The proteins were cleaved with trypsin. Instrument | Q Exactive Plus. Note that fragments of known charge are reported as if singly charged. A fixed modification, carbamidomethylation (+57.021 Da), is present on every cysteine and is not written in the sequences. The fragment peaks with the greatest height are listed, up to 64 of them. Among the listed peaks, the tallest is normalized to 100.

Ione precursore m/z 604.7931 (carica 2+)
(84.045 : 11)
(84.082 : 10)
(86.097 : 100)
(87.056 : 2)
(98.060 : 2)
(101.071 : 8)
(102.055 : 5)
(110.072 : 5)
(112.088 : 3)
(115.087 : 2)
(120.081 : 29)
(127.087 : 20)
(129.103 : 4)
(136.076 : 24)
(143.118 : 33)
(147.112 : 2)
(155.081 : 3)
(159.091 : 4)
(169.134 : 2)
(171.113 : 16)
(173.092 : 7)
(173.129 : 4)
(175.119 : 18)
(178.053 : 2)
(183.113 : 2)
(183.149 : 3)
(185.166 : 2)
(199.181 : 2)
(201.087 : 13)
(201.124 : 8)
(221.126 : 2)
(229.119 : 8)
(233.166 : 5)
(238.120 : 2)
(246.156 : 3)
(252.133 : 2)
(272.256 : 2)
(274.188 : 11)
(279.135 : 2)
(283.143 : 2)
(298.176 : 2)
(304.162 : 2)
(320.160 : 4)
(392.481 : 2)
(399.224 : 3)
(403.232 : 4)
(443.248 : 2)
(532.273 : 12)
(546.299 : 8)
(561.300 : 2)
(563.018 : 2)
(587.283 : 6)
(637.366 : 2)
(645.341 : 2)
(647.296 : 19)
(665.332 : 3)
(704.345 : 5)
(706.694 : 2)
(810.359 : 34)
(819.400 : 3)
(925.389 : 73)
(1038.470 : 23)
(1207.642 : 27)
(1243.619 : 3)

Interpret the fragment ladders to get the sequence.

The precursor sits at m/z 604.7931 with charge 2+, so the neutral mass is 1207.572 Da.

y ladder, read from the C-terminal end, beginning with water plus a proton (19.018):
y1 175.119: +156.101 = R
y2 304.162: +129.043 = E
y3 403.232: +99.070 = V
y4 532.273: +129.041 = E
y5 647.296: +115.023 = D
y6 810.359: +163.063 = Y
y7 925.389: +115.030 = D
y8 1038.470: +113.081 = L/I
Delta (MH+ - last y): 170.11 = maybe A + V, or G + L/I; order not shown

Reading the b ions from the N-terminus, with a proton (1.007) as the start:
b2 171.113: +170.106 = maybe A + V, or G + L/I; order not shown
b4 399.224: +228.111 = maybe D + L/I, or E + V, or M + P; order not shown

That gives <gap 170.106>LDYDEVER; these steps do not settle the rest. Leu and Ile weigh the same, so both are written L.

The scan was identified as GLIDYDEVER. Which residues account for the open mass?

GL weighs 170.106, for the gap of 170.106.
Peptide mass: 1207.572 Da (calculated).

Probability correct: 99%
Annotation: 175.119: y1, 304.162: y2, 403.232: y3, 532.273: y4, 647.296: y5, 810.359: y6, 925.389: y7, 1038.470: y8, 171.113: b2, 399.224: b4, 143.118: a2, 201.124: internal-ID-CO, 229.119: internal-ID, 84.045: immonium E-H2O, 86.097: immonium L/I, 102.055: immonium E, 112.088: immonium R-NH3, 136.076: immonium Y